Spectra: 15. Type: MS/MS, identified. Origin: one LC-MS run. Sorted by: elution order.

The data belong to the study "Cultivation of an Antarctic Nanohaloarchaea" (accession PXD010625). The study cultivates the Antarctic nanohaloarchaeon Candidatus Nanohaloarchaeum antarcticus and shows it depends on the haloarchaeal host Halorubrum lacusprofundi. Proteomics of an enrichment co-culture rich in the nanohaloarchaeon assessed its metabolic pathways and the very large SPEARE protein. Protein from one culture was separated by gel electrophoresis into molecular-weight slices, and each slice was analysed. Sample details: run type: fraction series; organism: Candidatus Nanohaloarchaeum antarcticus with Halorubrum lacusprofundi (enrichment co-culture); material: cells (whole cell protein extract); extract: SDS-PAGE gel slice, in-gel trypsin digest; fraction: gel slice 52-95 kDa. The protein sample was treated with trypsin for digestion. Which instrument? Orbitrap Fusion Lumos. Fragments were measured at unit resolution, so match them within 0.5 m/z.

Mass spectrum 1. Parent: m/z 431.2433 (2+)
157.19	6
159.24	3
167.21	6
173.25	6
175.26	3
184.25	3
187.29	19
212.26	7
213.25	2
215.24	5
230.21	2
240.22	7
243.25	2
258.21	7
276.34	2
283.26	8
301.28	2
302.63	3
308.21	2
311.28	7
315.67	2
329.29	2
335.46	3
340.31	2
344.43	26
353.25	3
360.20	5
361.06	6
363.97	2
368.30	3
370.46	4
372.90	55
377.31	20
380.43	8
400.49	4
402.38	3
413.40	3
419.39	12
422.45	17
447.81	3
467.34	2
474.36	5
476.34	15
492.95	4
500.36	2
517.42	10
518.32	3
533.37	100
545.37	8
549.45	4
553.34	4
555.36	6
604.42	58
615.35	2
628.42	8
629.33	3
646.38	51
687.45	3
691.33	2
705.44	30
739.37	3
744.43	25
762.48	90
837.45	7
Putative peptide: VGTAGVTTR
Assignment confidence: 99%
Alternatives: none found
Fragment assignments: 533.37 (y5) | 762.48 (y8) | 604.42 (y6) | 372.90 (y8-18^2) | 705.44 (y7) | 344.43 (y7-18^2) | 744.43 (y8-18) | 377.31 (y3) | 422.45 (prec-18^2) | 476.34 (y4) | 240.22 (b3-18) | 311.28 (b4-18) | 360.20 (y3-17) | 368.30 (b5-18) | 175.26 (y1) | 301.28 (a4) | 276.34 (y2) | 230.21 (a3) | 329.29 (b4) | 467.34 (b6-18)

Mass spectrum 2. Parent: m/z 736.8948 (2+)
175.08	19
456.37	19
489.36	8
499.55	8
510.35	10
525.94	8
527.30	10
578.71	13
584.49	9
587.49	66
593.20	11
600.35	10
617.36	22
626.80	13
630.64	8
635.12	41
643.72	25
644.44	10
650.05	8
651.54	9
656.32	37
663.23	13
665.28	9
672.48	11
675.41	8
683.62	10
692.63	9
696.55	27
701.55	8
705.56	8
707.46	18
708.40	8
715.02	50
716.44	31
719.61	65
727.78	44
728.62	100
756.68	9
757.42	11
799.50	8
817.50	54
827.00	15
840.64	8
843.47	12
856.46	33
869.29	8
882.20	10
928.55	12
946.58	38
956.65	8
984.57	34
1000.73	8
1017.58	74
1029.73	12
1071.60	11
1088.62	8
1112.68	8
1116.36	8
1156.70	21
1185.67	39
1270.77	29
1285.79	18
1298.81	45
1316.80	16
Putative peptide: GIERAETVQSNLR
Assignment confidence: 99%
Alternatives: none found
Fragment assignments: 1017.58 (y9) | 587.49 (y10^2) | 817.50 (y7) | 1298.81 (b12) | 727.78 (prec-18^2) | 1185.67 (b11) | 946.58 (y8) | 656.32 (b6) | 984.57 (b9) | 856.46 (b8) | 716.44 (y6) | 617.36 (y5) | 1156.70 (y10-17) | 456.37 (b4) | 175.08 (y1) | 928.55 (y8-18) | 757.42 (b7) | 1071.60 (b10) | 600.35 (y5-17) | 527.30 (b5) | 510.35 (b5-17) | 799.50 (y7-18) | 650.05 (b12^2) | 489.36 (y4) | 1000.73 (y9-17)

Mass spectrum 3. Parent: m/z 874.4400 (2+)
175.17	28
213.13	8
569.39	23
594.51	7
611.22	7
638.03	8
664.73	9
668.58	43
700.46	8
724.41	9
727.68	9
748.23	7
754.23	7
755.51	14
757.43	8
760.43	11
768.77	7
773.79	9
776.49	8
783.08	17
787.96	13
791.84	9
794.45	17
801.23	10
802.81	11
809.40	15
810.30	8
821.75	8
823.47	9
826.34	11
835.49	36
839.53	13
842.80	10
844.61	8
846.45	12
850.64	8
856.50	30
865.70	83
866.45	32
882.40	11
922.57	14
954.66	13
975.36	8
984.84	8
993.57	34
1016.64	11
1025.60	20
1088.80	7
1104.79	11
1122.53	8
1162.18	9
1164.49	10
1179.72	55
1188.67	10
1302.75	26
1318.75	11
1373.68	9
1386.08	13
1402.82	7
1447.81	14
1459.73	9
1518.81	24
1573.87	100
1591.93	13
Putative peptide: IVAERGEAGAAYNVGDR
Assignment confidence: 99%
Alternatives: none found
Fragment assignments: 1573.87 (b16) | 865.70 (prec-18^2) | 1179.72 (y12) | 668.58 (y13^2) | 993.57 (y10) | 175.17 (y1) | 1302.75 (b13) | 1518.81 (y15-17) | 569.39 (b5) | 1025.60 (b11) | 794.45 (y7) | 922.57 (y9) | 1447.81 (y14-17) | 755.51 (b7) | 954.66 (b10) | 1318.75 (y13-17) | 1188.67 (b12) | 776.49 (y7-18) | 213.13 (b2) | 1122.53 (y11) | 768.77 (y15^2)

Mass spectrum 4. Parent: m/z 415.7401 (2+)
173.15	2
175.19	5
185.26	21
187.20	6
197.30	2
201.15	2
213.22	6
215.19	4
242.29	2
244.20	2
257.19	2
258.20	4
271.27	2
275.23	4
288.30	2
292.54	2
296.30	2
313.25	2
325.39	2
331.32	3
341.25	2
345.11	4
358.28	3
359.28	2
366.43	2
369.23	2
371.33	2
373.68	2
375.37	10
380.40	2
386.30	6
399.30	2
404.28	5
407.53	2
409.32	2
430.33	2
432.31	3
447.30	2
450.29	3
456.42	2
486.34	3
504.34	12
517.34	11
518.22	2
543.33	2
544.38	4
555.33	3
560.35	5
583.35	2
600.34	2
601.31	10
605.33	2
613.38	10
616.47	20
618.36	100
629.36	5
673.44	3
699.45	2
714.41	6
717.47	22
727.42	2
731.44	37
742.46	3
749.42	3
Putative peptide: VLNESLR
Assignment confidence: 99%
Alternatives: none found
Fragment assignments: 618.36 (y5) | 731.44 (y6) | 185.26 (a2) | 504.34 (y4) | 375.37 (y3) | 601.31 (y5-17) | 213.22 (b2) | 714.41 (y6-17) | 175.19 (y1) | 358.28 (y3-17) | 486.34 (y4-18) | 600.34 (y5-18) | 456.42 (b4) | 288.30 (y2) | 543.33 (b5)

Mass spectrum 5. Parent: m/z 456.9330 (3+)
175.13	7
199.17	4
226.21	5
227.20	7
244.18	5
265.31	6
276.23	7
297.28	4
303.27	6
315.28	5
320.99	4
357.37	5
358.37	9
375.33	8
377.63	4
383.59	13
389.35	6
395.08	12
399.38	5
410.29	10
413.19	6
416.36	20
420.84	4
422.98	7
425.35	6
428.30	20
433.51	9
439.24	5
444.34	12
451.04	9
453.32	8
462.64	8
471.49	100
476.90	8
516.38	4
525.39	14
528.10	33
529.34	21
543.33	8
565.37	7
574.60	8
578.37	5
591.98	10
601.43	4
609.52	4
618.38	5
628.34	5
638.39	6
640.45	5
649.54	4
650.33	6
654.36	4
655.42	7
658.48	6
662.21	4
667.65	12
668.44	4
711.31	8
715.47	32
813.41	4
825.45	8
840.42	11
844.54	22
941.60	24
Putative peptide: ADKLPEGEIIKR
Assignment confidence: 99%
Alternatives: none found
Fragment assignments: 471.49 (y8^2) | 528.10 (y9^2) | 715.47 (y6) | 941.60 (y8) | 844.54 (y7) | 416.36 (y3) | 428.30 (b4) | 525.39 (b5) | 395.08 (y10^3) | 840.42 (b8) | 591.98 (y10^2) | 410.29 (b4-18) | 433.51 (y11^3) | 451.04 (prec-18^3) | 358.37 (y6^2) | 711.31 (b7) | 422.98 (y7^2) | 175.13 (y1) | 658.48 (y5) | 303.27 (y2) | 315.28 (b3) | 649.54 (y11^2) | 297.28 (b3-18) | 420.84 (b8^2) | 654.36 (b6)

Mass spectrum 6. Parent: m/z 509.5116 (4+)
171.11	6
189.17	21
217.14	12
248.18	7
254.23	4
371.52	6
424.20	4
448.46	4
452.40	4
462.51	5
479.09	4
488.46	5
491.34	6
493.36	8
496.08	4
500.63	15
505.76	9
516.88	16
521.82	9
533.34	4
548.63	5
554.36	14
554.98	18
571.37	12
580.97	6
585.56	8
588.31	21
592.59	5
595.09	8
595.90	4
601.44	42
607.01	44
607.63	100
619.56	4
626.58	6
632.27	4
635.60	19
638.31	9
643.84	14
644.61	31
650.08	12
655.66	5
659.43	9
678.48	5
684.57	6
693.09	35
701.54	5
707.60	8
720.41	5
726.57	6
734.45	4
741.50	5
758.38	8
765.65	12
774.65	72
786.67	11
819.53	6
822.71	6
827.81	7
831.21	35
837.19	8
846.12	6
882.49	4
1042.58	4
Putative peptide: SEGTLYDKVWDRHTVTK
Assignment confidence: 99%
Alternatives: none found
Fragment assignments: 774.65 (y12^2) | 607.01 (y15^3) | 831.21 (y13^2) | 693.09 (y11^2) | 588.31 (y14^3) | 189.17 (a2) | 635.60 (y10^2) | 516.88 (y12^3) | 554.36 (y13^3) | 650.08 (y16^3) | 217.14 (b2) | 571.37 (y9^2) | 765.65 (y12-18^2) | 521.82 (y8^2) | 585.56 (y5) | 248.18 (y2) | 741.50 (y6) | 1042.58 (y8)

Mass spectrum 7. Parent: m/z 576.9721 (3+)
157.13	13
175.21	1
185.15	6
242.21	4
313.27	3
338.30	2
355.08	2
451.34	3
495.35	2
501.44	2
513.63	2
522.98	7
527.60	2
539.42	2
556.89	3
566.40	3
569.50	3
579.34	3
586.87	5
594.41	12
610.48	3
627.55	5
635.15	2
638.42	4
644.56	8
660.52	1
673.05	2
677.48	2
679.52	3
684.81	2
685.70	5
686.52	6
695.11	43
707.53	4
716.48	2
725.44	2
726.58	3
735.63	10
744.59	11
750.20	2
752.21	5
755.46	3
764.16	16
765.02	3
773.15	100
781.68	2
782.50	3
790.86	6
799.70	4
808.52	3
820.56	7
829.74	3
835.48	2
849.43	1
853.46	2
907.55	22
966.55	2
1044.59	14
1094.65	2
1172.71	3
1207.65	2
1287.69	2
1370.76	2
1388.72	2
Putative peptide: ALGVTDQHSQLQLYR
Assignment confidence: 99%
Alternatives: none found
Fragment assignments: 773.15 (y13^2) | 695.11 (y11^2) | 907.55 (y7) | 764.16 (y13-18^2) | 1044.59 (y8) | 157.13 (y1-18 or a2) | 744.59 (y12^2) | 735.63 (y12-18^2) | 644.56 (y10^2) | 522.98 (y8^2) | 820.56 (y6) | 185.15 (b2) | 586.87 (y9^2) | 242.21 (b3) | 579.34 (y4) | 829.74 (y14^2) | 451.34 (y3) | 313.27 (a4) | 1172.71 (y9) | 1287.69 (y10) | 338.30 (y2) | 539.42 (b6-18) | 1370.76 (y11-18) | 1388.72 (y11) | 175.21 (y1)

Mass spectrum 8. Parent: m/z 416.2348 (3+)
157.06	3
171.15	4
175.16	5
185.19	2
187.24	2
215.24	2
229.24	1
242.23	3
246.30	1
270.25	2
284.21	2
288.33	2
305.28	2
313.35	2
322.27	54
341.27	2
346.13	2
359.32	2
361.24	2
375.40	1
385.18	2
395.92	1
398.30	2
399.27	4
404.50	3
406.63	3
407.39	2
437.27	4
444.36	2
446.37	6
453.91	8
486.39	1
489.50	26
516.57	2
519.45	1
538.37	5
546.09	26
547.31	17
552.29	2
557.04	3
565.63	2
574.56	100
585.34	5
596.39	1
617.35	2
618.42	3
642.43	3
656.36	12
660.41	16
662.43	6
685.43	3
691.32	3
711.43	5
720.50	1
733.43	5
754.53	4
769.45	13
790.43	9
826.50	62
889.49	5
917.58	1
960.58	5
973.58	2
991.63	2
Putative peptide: VGLAVVRDDFR
Assignment confidence: 99%
Alternatives: none found
Fragment assignments: 574.56 (y10^2) | 322.27 (y2) | 546.09 (y9^2) | 489.50 (y8^2) | 790.43 (y6-17) | 453.91 (y7^2) | 889.49 (y7-17) | 175.16 (y1) | 437.27 (y3) | 691.32 (y5-17) | 242.23 (a3) | 404.50 (y6^2) | 305.28 (y2-17)

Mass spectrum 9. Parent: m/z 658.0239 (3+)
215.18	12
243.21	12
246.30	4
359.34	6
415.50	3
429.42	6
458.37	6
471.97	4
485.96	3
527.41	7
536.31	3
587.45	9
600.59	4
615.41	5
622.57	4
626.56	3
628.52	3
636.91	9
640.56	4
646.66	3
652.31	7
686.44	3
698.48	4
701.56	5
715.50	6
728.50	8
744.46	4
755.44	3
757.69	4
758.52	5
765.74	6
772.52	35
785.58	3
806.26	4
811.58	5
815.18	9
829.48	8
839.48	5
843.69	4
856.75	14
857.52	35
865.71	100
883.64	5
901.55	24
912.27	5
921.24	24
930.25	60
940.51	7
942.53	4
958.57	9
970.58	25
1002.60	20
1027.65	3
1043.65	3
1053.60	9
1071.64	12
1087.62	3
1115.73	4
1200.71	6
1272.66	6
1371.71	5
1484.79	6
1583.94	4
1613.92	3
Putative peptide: IETVREELTEGQEVLVK
Assignment confidence: 99%
Alternatives: none found
Fragment assignments: 865.71 (y15^2) | 930.25 (y16^2) | 772.52 (y7) | 857.52 (b7) | 970.58 (b8) | 901.55 (y8) | 921.24 (y16-18^2) | 1002.60 (y9) | 856.75 (y15-18^2) | 215.18 (a2) | 243.21 (b2) | 1071.64 (b9) | 815.18 (y14^2) | 1053.60 (b9-18) | 587.45 (y5) | 728.50 (b6) | 829.48 (a7) | 527.41 (b9-18^2) | 765.74 (y13^2) | 359.34 (y3) | 1200.71 (b10) | 429.42 (b7^2) | 458.37 (y4) | 715.50 (y6) | 839.48 (b7-18) | 698.48 (y6-17) | 1115.73 (y10) | 246.30 (y2) | 485.96 (b8^2) | 536.31 (b9^2) | 755.44 (y7-17) | 1613.92 (b14)

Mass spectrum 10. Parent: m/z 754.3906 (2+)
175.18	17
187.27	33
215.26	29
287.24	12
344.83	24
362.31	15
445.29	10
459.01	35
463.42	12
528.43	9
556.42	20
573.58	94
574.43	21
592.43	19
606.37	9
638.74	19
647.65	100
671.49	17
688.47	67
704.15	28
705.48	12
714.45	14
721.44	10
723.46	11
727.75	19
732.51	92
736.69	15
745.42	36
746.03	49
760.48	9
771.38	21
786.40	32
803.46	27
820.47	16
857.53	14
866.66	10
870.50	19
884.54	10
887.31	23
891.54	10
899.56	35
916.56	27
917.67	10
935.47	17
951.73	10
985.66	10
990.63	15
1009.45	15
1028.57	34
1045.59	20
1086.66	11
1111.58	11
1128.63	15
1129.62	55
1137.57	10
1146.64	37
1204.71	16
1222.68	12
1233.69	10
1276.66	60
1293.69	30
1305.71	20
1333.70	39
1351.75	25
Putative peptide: TLFTEIDDLRER
Assignment confidence: 99%
Alternatives: none found
Fragment assignments: 647.65 (y10^2) | 573.58 (y4 or y9^2) | 688.47 (y5) | 1276.66 (y10-17) | 1129.62 (y9-17) | 1333.70 (b11) | 1146.64 (y9) | 745.42 (prec-18^2) | 899.56 (y7-17) | 459.01 (y7^2) | 1028.57 (y8-17) | 187.27 (a2) | 786.40 (y6-17) | 1293.69 (y10) | 215.26 (b2) | 704.15 (y11^2) | 916.56 (y7) | 803.46 (y6) | 556.42 (y4-17) | 1305.71 (a11) | 1045.59 (y8) | 592.43 (b5) | 671.49 (y5-17) | 935.47 (b8) | 175.18 (y1) | 820.47 (b7) | 1204.71 (b10) | 1128.63 (y9-18) | 362.31 (b3) | 705.48 (b6) | 463.42 (b4) | 287.24 (y2-17) | 445.29 (b4-18) | 917.67 (y7+i)

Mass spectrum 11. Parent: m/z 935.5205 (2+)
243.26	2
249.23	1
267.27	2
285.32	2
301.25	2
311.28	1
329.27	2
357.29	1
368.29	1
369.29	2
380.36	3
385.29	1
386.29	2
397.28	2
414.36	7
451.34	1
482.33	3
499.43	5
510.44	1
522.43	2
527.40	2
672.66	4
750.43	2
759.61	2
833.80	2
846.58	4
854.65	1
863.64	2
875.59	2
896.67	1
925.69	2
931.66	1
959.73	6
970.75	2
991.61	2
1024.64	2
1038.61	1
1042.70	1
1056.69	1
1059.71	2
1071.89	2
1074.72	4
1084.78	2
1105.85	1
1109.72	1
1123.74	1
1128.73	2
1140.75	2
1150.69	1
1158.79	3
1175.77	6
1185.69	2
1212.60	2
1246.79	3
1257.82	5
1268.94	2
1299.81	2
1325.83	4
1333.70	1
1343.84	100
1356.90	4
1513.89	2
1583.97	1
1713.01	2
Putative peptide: IENGIPATDISTSVIAIR
Assignment confidence: 99%
Alternatives: none found
Fragment assignments: 1343.84 (y13) | 414.36 (b4) | 959.73 (y9) | 1175.77 (y11) | 499.43 (a5) | 846.58 (y8) | 672.66 (y13^2) | 1074.72 (y10) | 1325.83 (y13-18) | 1246.79 (y12) | 1158.79 (y11-17) | 397.28 (b4-17) | 1024.64 (b10) | 759.61 (y7)

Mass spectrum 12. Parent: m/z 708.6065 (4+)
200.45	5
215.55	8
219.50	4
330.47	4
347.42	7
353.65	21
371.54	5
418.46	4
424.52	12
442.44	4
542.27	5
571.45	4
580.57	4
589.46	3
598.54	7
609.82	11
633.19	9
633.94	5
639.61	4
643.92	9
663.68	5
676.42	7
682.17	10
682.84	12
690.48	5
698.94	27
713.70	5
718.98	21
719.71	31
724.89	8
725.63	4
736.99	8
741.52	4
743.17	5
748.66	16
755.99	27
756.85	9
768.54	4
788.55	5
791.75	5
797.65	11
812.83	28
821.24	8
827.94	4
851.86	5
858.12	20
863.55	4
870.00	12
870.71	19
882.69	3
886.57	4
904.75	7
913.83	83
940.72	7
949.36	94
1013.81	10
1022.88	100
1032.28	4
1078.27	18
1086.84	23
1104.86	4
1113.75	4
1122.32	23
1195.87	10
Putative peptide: ELQAFAQFASDLDAETRKQLEHGAR
Assignment confidence: 99%
Alternatives: none found
Fragment assignments: 1022.88 (y18^2) | 949.36 (y17^2) | 913.83 (y16^2) | 812.83 (y14^2) | 755.99 (y13^2) | 1086.84 (y19^2) | 1122.32 (y20^2) | 718.98 (b13^2) | 748.66 (y20^3) | 424.52 (b4-18) | 797.65 (y21^3) | 1195.87 (y10 or y21^2) | 1013.81 (y18-18^2) | 682.17 (y18^3 or y6) | 633.19 (y17^3) | 821.24 (y22^3) | 598.54 (y10^2) | 371.54 (b3) | 788.55 (b7) | 571.45 (b5-18) | 442.44 (b4) | 589.46 (b5)

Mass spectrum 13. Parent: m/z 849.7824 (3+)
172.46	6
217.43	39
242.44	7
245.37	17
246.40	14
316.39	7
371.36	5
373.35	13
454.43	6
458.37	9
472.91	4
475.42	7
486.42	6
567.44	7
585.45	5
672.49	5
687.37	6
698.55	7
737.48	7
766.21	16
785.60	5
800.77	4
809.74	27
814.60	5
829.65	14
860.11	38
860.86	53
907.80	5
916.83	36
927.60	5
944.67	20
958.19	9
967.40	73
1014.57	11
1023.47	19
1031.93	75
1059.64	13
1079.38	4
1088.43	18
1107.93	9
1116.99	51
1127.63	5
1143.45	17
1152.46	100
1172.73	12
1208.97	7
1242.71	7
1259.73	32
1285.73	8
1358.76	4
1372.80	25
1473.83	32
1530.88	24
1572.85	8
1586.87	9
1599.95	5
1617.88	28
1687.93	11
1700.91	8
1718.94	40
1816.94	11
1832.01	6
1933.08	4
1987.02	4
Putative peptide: MIAGLETITSGTLSIDDRVVNDVK
Assignment confidence: 99%
Alternatives: none found
Fragment assignments: 1152.46 (y22^2) | 1031.93 (y19^2) | 967.40 (y18^2) | 1116.99 (y21^2) | 1718.94 (y16 or b17) | 217.43 (a2) | 860.11 (y16^2 or b17^2) | 916.83 (y17^2) | 1473.83 (y13) | 1259.73 (y11) | 1617.88 (y15) | 809.74 (y15^2) | 1372.80 (y12) | 1530.88 (y14) | 944.67 (y8) | 1088.43 (y20^2) | 245.37 (b2) | 766.21 (y14^2) | 829.65 (y7 or b8) | 1059.64 (y9) | 373.35 (b4) | 1172.73 (y10) | 1107.93 (y21-18^2) | 958.19 (y18-18^2) | 1700.91 (b17-18 or y16-18) | 737.48 (y13^2) | 475.42 (y4) | 698.55 (b7-18) | 316.39 (b3) | 1208.97 (y23^2) | 1242.71 (y11-17) | 1832.01 (y17) | 687.37 (y12^2) | 486.42 (b5) | 907.80 (y17-18^2) | 1599.95 (y15-18) | 927.60 (y8-17) | 472.91 (y8^2) | 1079.38 (y20-18^2) | 1933.08 (y18)

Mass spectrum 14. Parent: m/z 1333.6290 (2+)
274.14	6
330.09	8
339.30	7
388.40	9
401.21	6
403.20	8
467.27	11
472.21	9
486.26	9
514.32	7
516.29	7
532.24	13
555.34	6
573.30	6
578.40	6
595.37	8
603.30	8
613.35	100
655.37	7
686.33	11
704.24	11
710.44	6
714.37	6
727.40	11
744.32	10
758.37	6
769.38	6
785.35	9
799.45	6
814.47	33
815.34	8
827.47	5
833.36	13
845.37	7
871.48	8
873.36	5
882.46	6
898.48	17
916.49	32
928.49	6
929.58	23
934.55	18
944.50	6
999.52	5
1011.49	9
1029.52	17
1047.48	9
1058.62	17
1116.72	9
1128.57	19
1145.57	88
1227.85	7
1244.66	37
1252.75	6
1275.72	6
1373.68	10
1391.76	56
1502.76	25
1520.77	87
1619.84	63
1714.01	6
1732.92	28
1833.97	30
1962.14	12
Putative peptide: MAAEEATETLVEFVSEDSNPQLQK
Assignment confidence: 99%
Alternatives: none found
Fragment assignments: 613.35 (y5) | 1145.57 (y10) | 1520.77 (y13) | 1619.84 (y14) | 1391.76 (y12) | 1244.66 (y11) | 814.47 (y7) | 916.49 (b9-18) | 1833.97 (y16) | 1732.92 (y15) | 1502.76 (y13-18) | 929.58 (y8) | 1128.57 (b11-18 or y10-17) | 934.55 (b9) | 1058.62 (y9) | 1029.52 (b10-18) | 532.24 (b5) | 833.36 (b8) | 686.33 (b7-18) | 727.40 (y6) | 704.24 (b7) | 1373.68 (y12-18) | 1047.48 (b10) | 388.40 (y3) | 603.30 (b6) | 595.37 (y5-18) | 403.20 (b4) | 516.29 (y4) | 514.32 (b5-18) | 1275.72 (b12) | 274.14 (b3) | 710.44 (y6-17)

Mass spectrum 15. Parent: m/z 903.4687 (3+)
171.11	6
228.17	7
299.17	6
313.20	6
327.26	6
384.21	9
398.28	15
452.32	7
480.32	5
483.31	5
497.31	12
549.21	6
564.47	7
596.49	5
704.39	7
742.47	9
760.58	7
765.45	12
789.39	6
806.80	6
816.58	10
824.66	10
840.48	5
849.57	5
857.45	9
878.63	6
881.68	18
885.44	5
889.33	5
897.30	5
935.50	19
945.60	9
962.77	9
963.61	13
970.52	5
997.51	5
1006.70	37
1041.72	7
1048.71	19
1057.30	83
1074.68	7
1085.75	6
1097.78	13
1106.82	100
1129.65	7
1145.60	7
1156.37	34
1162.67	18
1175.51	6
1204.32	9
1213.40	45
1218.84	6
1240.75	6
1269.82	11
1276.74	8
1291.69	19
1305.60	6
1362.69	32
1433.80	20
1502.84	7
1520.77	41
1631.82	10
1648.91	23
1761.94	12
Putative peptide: VAINVVTSYLQSAAENLGLSERMDK
Assignment confidence: 99%
Alternatives: none found
Fragment assignments: 1106.82 (y20^2) | 1057.30 (y19^2) | 1213.40 (y22^2) | 1520.77 (y14) | 1006.70 (y18^2) | 1156.37 (y21^2) | 1362.69 (y12) | 1648.91 (y15) | 1433.80 (y13) | 935.50 (y8) | 1291.69 (y11) | 1048.71 (y9 or y19-17^2) | 881.68 (y16^2) | 1162.67 (y10) | 398.28 (b4) | 1097.78 (y20-18^2) | 1761.94 (y16) | 765.45 (y6) | 497.31 (b5) | 1269.82 (y23^2) | 1631.82 (y15-17) | 824.66 (y15^2) | 1204.32 (y22-18^2) | 962.77 (y17^2) | 1145.60 (y10-17) | 1502.84 (y14-18) | 549.21 (y4) | 171.11 (b2) | 480.32 (b5-17) | 997.51 (y18-18^2) | 596.49 (b6)